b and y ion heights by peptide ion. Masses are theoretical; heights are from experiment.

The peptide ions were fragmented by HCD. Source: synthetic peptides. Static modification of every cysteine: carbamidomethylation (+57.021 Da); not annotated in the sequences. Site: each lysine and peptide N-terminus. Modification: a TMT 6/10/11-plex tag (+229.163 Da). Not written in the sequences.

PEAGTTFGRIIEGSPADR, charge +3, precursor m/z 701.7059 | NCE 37
m_z = 175.119; rel_int = 100; id = y1
m_z = 290.146; rel_int = 3; id = y2
m_z = 456.266; rel_int = 16; id = b2
m_z = 458.236; rel_int = 13; id = y4
m_z = 527.303; rel_int = 8; id = b3
m_z = 545.268; rel_int = 2; id = y5
m_z = 557.304; rel_int = 2; id = y10++
m_z = 573.809; rel_int = 25; id = b9++
m_z = 584.324; rel_int = 7; id = b4
m_z = 602.289; rel_int = 39; id = y6
m_z = 630.351; rel_int = 4; id = b10++
m_z = 659.349; rel_int = 3; id = y12++
m_z = 685.372; rel_int = 10; id = b5
m_z = 686.893; rel_int = 7; id = b11++
m_z = 731.332; rel_int = 19; id = y7
m_z = 751.414; rel_int = 18; id = b12++
m_z = 779.925; rel_int = 7; id = b13++
m_z = 786.419; rel_int = 15; id = b6
m_z = 788.908; rel_int = 7; id = y15++
m_z = 823.441; rel_int = 22; id = b14++
m_z = 824.426; rel_int = 27; id = y16++
m_z = 844.416; rel_int = 21; id = y8
m_z = 888.947; rel_int = 7; id = y17++
m_z = 907.486; rel_int = 7; id = b16++
m_z = 933.488; rel_int = 4; id = b7
m_z = 957.500; rel_int = 18; id = y9
m_z = 964.999; rel_int = 49; id = b17++
m_z = 990.509; rel_int = 4; id = b8

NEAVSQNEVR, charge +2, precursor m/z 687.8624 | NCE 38
m_z = 175.119; rel_int = 63; id = y1
m_z = 274.187; rel_int = 100; id = y2
m_z = 344.213; rel_int = 31; id = b1
m_z = 403.230; rel_int = 5; id = y3
m_z = 473.256; rel_int = 42; id = b2
m_z = 517.273; rel_int = 5; id = y4
m_z = 544.293; rel_int = 44; id = b3
m_z = 643.361; rel_int = 55; id = b4
m_z = 645.331; rel_int = 5; id = y5
m_z = 730.393; rel_int = 16; id = b5
m_z = 732.363; rel_int = 15; id = y6
m_z = 831.432; rel_int = 9; id = y7
m_z = 858.452; rel_int = 12; id = b6
m_z = 902.469; rel_int = 21; id = y8
m_z = 972.495; rel_int = 9; id = b7
m_z = 1031.512; rel_int = 10; id = y9
m_z = 1101.537; rel_int = 20; id = b8
m_z = 1200.606; rel_int = 7; id = b9

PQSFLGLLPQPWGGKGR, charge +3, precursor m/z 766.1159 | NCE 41
m_z = 175.119; rel_int = 9; id = y1
m_z = 352.224; rel_int = 5; id = y5++
m_z = 455.282; rel_int = 16; id = b2
m_z = 493.790; rel_int = 28; id = y7++
m_z = 542.314; rel_int = 26; id = b3
m_z = 557.820; rel_int = 4; id = y8++
m_z = 606.346; rel_int = 23; id = y9++
m_z = 662.888; rel_int = 3; id = y10++
m_z = 689.382; rel_int = 39; id = b4
m_z = 703.441; rel_int = 10; id = y5
m_z = 802.466; rel_int = 22; id = b5
m_z = 859.488; rel_int = 100; id = b6
m_z = 889.521; rel_int = 8; id = y6
m_z = 972.572; rel_int = 46; id = b7
m_z = 986.573; rel_int = 42; id = y7
m_z = 1085.656; rel_int = 15; id = b8
m_z = 1114.632; rel_int = 5; id = y8
m_z = 1211.685; rel_int = 37; id = y9
m_z = 1324.769; rel_int = 3; id = y10

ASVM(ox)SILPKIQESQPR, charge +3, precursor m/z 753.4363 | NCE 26
m_z = 487.262; rel_int = 25; id = y4
m_z = 656.383; rel_int = 100; id = y9++
m_z = 712.925; rel_int = 50; id = y10++
m_z = 886.501; rel_int = 25; id = y13++